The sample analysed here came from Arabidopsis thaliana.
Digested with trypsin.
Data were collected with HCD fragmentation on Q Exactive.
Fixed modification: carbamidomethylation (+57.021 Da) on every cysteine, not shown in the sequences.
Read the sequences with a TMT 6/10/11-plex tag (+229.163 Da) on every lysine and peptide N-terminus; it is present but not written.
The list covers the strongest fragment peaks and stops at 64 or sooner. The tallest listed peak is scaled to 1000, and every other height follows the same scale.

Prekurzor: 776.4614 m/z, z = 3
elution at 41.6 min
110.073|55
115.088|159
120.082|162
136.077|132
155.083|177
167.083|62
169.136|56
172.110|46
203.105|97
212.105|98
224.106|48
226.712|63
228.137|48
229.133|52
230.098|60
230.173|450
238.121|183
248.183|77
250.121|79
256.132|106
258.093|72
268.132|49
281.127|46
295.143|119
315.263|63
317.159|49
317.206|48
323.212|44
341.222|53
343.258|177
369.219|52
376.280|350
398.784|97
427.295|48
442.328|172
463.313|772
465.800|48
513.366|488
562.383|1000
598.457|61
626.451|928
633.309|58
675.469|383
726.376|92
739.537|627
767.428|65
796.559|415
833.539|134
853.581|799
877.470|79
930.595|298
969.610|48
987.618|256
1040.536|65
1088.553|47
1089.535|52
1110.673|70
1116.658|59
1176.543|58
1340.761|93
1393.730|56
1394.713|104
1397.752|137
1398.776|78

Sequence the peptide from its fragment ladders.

The uncharged mass of the precursor at m/z 776.4614 (3+) is 2326.362 Da.

y-ion series, C-terminus onward, starting at 19.018 (water plus a proton):
y1 376.280: +357.262 = K(+229.16)
y2 463.313: +87.033 = S
y3 562.383: +99.070 = V
y4 675.469: +113.086 = L/I
y6 833.539: +158.070 = tentatively A + S, or G + T, order unknown
y7 930.595: +97.056 = P
y8 987.618: +57.023 = G
y9 1116.658: +129.040 = E
Difference between MH+ and the last y ion: 1210.71 = an open gap

Starting from a proton (1.007), the b series reads from the N-terminus:
b1 343.258: +342.251 = L/I with the terminal +229.16
b2 442.328: +99.070 = V
b3 513.366: +71.038 = A
b4 626.451: +113.085 = L/I
b5 739.537: +113.086 = L/I
b6 796.559: +57.022 = G
b7 853.581: +57.022 = G
b9 1110.673: +257.092 = tentatively C(+57.02) + P, or E + Q, order unknown
b11 1340.761: +230.088 = tentatively E + T, order unknown

Given the precursor mass, the b ion at 1110.673 and the y ion at 1116.658 break bonds that are 101.05 apart: T

Result: LVALLGG{257.092}TEGP{158.070}LVSK, incomplete where a mass is shown. Read L as L or I.

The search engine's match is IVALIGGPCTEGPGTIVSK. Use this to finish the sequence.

257.092: PC[Carbamidomethyl], 257.083 by calculation
158.070: GT, 158.069 by calculation
Total: 2326.334 Da calculated, 2326.362 Da from the precursor.

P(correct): 99%
Ion assignments: 155.083 (internal GP) | 212.105 (internal GGP) | 228.137 (internal IGG) | 230.098 (internal PC-CO) | 230.173 (cleaved tag) | 238.121 (internal PGT-H2O) | 256.132 (internal PGT) | 258.093 (internal PC) | 315.263 (a1+) | 341.222 (internal LIGG) | 343.258 (b1+) | 369.219 (internal PGTI) | 376.280 (y1+) | 442.328 (b2+) | 463.313 (y2+) | 465.800 (y7++) | 513.366 (b3+) | 562.383 (y3+) | 598.457 (a4+) | 626.451 (b4+) | 675.469 (y4+) | 739.537 (b5+) | 796.559 (b6+) | 833.539 (y6+) | 853.581 (b7+) | 930.595 (y7+) | 969.610 (y8-H2O+) | 987.618 (y8+) | 1110.673 (b9+) | 1116.658 (y9+) | 1340.761 (b11+)